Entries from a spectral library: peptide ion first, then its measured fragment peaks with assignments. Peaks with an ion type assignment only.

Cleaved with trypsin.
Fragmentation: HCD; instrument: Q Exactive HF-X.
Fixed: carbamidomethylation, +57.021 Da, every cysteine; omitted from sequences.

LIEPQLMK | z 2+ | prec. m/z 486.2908
101.073; 60 = immonium Q
102.056; 26 = immonium E
104.055; 31 = immonium M
129.104; 114 = y1-H2O
130.088; 61 = y1-NH3
147.115; 129 = y1
199.184; 999 = a2
215.143; 69 = internal-IE-CO
226.122; 77 = internal-PQ
227.179; 325 = b2
242.154; 26 = internal-QL
243.137; 64 = internal-IE
278.157; 68 = y2
308.684; 25 = y5 2+
337.156; 207 = internal-EPQ-H2O
339.208; 108 = internal-PQL
355.167; 26 = internal-EPQ
391.243; 107 = y3
468.253; 65 = internal-IEPQ
470.248; 49 = internal-PQLM
502.276; 33 = y4-NH3
519.303; 45 = y4
616.358; 496 = y5
727.392; 365 = y6-H2O
745.402; 399 = y6
858.488; 101 = y7
Match confidence: very high

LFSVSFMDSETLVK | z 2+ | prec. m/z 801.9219
120.083; 772 = immonium F
129.104; 432 = y1-H2O
147.115; 292 = y1
233.168; 999 = a2
261.163; 721 = b2
330.186; 546 = b3-H2O
348.198; 335 = b3
791.430; 200 = y7
922.467; 298 = y8
1069.539; 289 = y9
1156.573; 662 = y10
1342.671; 347 = y12
Match confidence: very high

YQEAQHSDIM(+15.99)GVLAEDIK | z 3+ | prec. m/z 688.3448
101.073; 58 = immonium Q
104.055; 111 = immonium M
110.073; 55 = immonium H
129.104; 203 = y1-H2O
130.088; 74 = y1-NH3
136.078; 999 = immonium Y
147.115; 195 = y1
157.136; 37 = internal-LA-CO
185.131; 47 = internal-LA
258.113; 36 = internal-QE
260.201; 289 = y2
275.107; 126 = b2-NH3
292.134; 328 = b2
304.138; 36 = internal-M(+15.99)GV
316.118; 57 = internal-AED
375.230; 66 = y3
421.176; 60 = b3
429.204; 78 = internal-LAED
480.202; 63 = b8 2+
504.275; 70 = y4
575.312; 173 = y5
638.779; 46 = b11 2+
722.369; 77 = y13 2+
787.467; 37 = y7
821.921; 47 = y15 2+
844.492; 242 = y8
854.441; 58 = y16-CH4SO 2+
877.435; 79 = y16-H2O 2+
886.442; 188 = y16 2+
941.960; 78 = y17-NH3 2+
959.398; 85 = b8
991.523; 74 = y9
1072.482; 64 = b9
1306.672; 39 = y12
Match confidence: high

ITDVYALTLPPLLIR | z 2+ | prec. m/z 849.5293
136.078; 383 = immonium Y
175.121; 66 = y1
183.152; 80 = internal-LP-CO
187.148; 52 = a2
211.147; 102 = internal-LP
215.141; 85 = b2
227.179; 65 = internal-LL
312.159; 69 = b3-H2O
312.197; 96 = internal-TLP
316.155; 121 = internal-TDV
330.172; 229 = b3
429.241; 61 = b4
479.219; 77 = internal-TDVY
611.424; 53 = y5
645.330; 92 = b6-H2O
663.341; 110 = b6
708.488; 999 = y6
821.574; 253 = y7
922.618; 365 = y8
1035.707; 160 = y9
1106.740; 207 = y10
1269.802; 213 = y11
Match confidence: very high

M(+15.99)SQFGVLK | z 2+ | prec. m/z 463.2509
101.073; 157 = immonium Q
104.055; 477 = immonium M
120.083; 318 = immonium F
129.104; 685 = y1-H2O
130.088; 482 = y1-NH3
147.115; 999 = y1
171.079; 94 = b2-CH4SO
207.083; 303 = a2
235.078; 186 = b2
242.190; 120 = y2-H2O
260.201; 675 = y2
299.140; 91 = b3-CH4SO
304.169; 167 = internal-FGV
359.272; 112 = y3
363.137; 151 = b3
380.728; 189 = y7-H2O 2+
416.293; 718 = y4
431.252; 263 = parent-CH4SO 2+
454.739; 121 = parent-NH3 2+
563.363; 763 = y5
602.302; 78 = b6-CH4SO
674.399; 391 = y6-NH3
691.425; 216 = y6
778.461; 386 = y7
Match confidence: very high